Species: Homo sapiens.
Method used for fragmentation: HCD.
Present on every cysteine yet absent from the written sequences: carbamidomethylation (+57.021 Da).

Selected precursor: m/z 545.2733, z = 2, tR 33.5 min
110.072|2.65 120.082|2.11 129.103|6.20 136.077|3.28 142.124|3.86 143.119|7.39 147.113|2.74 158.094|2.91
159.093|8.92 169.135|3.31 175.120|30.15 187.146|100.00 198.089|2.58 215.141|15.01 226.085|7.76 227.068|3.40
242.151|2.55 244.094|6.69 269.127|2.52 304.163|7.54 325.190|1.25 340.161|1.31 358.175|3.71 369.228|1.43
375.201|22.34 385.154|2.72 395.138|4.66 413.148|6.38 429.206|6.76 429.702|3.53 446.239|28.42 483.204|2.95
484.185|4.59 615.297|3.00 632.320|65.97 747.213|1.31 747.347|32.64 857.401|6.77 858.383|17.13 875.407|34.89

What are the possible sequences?
TLQDWAAQ[+0.9840]R (0.99)

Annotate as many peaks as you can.
y1-NH3 158.094; imm(W) 159.093; y1 175.120; a2 187.146; b2 215.141; internal-LQ 242.151; internal-QD 244.094; y2 304.163; b3-H2O 325.190; y3-NH3 358.175; y3 375.201; y4 446.239; y5-NH3 615.297; y5 632.320; y6 747.347; y7-H2O 857.401; y7-NH3 858.383; y7 875.407

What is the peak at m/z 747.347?
m/z 747.347 is identified as y6, representing the last 6 residues (DWAAQR), charge 1+.

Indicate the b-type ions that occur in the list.
b2.